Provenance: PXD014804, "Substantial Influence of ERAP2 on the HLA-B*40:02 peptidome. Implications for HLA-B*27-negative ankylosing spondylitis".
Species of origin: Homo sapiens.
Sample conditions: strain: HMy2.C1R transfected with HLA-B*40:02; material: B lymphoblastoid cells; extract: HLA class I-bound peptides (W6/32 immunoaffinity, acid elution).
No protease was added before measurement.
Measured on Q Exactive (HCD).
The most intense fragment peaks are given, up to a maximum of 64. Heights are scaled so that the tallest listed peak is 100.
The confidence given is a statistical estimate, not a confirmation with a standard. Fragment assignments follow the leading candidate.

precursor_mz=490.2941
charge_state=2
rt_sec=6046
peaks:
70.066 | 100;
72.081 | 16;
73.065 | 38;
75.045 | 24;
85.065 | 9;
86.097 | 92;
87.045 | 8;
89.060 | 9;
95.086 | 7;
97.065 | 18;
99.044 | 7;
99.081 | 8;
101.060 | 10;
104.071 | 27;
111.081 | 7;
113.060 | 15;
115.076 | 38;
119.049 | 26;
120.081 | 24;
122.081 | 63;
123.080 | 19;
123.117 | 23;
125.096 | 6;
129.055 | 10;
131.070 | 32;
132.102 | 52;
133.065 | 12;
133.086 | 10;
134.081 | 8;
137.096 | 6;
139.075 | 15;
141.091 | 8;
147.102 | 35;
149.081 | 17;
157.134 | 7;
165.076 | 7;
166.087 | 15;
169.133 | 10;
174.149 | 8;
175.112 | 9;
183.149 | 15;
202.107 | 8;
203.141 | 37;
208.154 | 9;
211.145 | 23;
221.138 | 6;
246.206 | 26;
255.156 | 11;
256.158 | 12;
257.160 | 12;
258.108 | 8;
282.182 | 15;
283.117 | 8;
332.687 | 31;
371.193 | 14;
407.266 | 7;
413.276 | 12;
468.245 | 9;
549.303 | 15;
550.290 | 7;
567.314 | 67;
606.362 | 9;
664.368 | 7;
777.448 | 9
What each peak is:
m/z 132.10: y_1
m/z 203.14: y_2
m/z 413.28: y_4
m/z 258.11: b_2
m/z 371.19: b_3
m/z 468.25: b_4
m/z 567.31: b_5
m/z 664.37: b_6
m/z 777.45: b_7
m/z 549.30: b_5-H2O
m/z 550.29: b_5-NH3
m/z 282.18: int PLA
m/z 407.27: int LPVP
m/z 70.07: immonium P
m/z 72.08: immonium V
m/z 86.10: immonium L/I
Putative peptide: QELPVPLAL [high]
PTMs: none | Chemical formula: C46H78N10O13 | Theoretical neutral mass: 978.5750 Da | Error: -1.4 ppm | Share of listed intensity explained: 38% | Cleavages seen: 7 of 8 | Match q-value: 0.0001 | Measured neutral mass: 978.574 Da